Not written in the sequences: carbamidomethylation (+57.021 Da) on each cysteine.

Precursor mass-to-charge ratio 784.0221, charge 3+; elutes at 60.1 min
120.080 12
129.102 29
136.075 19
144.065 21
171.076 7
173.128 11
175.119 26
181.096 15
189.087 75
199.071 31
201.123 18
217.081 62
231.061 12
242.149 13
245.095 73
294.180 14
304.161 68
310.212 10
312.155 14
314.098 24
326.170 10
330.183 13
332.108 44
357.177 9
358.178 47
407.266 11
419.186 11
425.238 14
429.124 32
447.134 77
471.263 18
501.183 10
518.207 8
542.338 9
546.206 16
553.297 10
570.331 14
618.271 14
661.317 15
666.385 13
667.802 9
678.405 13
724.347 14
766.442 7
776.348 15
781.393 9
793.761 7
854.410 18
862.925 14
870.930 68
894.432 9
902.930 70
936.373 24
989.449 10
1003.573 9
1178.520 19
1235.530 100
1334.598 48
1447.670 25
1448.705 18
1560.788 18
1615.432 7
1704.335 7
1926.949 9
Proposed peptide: DTDDVPM[+15.9949]ILVGNKCDLEDER (confidence 99%)
Modifications: oxidation on M7
Elemental formula: C95H156N26O39S2
Matched peaks:
mz,ion
175.119,y1
189.087,a2
199.071,b2-H2O
217.081,b2
231.061,int(DD)
245.095,int(PM[+15.9949])
304.161,y2
312.155,int(DVP)
314.098,b3-H2O
332.108,b3
358.178,int(PM[+15.9949]I)
419.186,y3
429.124,b4-H2O
447.134,b4
471.263,int(PM[+15.9949]IL)
518.207,a5
546.206,b5
570.331,int(PM[+15.9949]ILV)
618.271,y10 2+
661.317,y5
667.802,y11 2+
724.347,y12 2+
776.348,y6
854.410,y14 2+
870.930,y15-CH4SO 2+
894.432,y15-NH3 2+
902.930,y15 2+
936.373,y7
1178.520,y9
1235.530,y10
1334.598,y11
1447.670,y12
1560.788,y13

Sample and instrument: The sample material stems from Homo sapiens. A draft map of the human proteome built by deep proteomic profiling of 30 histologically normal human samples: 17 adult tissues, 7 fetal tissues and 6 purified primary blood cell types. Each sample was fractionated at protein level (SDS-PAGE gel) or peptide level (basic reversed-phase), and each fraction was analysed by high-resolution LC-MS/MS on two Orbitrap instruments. Sample details: clinical group: histologically normal; time: adult; material: platelets; extract: SDS-PAGE gel protein fractionation; method: gel fractionation, LTQ Orbitrap Elite; fraction: 19. Protease for the digest: trypsin. Fragmentation method: HCD.